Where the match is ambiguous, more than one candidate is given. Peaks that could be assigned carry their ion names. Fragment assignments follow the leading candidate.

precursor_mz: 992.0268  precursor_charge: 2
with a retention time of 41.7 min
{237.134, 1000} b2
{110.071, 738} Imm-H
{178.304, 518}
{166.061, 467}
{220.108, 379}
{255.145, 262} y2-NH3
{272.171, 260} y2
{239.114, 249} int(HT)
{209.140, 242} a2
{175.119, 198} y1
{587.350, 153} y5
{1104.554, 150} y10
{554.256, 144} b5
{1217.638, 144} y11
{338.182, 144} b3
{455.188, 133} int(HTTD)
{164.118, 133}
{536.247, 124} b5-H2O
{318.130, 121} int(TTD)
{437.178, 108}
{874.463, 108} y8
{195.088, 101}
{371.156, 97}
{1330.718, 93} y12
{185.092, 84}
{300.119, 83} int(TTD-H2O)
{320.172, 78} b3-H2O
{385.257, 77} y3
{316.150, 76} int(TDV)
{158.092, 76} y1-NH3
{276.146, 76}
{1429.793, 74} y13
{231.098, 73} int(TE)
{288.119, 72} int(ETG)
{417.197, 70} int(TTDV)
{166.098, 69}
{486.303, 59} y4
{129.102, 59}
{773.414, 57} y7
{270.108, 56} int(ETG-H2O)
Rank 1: VHTTDVLLTETGETTLPR (confidence 0.99)
PTMs: none | Chemical formula: C85H143N23O31 | Mass error: +3.5 ppm | Matched intensity: 71% | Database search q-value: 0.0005 | Protein match: Calponin-homology (CH) domain-containing protein (O3P69_019218, A0AAW0SWZ8) | Protein positions: 1084-1101 | Measured neutral mass: 1982.039 Da | Order not fixed by the main ion series: V1-H2, T4-D5, T9-E10, G12-E13

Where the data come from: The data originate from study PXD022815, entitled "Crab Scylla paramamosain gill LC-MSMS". Organism(s): Scylla paramamosain. The digestion used trypsin. Fragmentation by HCD; spectra measured on Orbitrap Fusion Lumos.